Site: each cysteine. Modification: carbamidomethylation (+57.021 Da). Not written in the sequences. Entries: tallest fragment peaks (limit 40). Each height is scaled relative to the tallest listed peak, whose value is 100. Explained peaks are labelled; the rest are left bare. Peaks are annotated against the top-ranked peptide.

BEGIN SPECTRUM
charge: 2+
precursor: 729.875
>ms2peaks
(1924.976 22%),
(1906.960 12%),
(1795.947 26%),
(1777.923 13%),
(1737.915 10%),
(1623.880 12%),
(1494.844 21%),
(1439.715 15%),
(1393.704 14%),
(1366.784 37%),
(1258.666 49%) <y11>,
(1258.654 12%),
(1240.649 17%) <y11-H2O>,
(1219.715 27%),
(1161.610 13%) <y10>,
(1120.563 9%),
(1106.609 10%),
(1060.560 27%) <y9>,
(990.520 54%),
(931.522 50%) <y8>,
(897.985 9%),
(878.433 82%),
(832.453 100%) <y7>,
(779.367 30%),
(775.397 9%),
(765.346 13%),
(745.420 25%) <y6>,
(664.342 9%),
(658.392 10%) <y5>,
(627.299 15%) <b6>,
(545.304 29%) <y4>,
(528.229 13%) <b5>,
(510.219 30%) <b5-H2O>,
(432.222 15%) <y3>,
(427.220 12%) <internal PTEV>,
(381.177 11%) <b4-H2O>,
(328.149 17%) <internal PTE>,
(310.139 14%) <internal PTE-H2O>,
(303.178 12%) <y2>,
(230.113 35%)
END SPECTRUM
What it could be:
1) [Formyl]-ATPTEVSSILEQR [80%]
2) AT[Formyl]PTEVSSILEQR [10%]
From protein: ATP synthase subunit alpha (SMACR_05959, A0A8S8ZW40)
Residues: 44-56
Precursor neutral mass: 1457.735 Da

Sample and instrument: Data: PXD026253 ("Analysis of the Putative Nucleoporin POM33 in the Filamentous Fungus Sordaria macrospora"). Derived from Sordaria macrospora. Sample details: material: mycelium; medium: biomalt maize medium (BMM), liquid; time: 3 days growth; extract: anti-TagRFP-T pulldown, in-gel tryptic digest. Proteolytic enzyme: trypsin. MS/MS acquired on Q Exactive HF. Processing: isotope clusters collapsed and converted to charge 1; other peaks left as measured.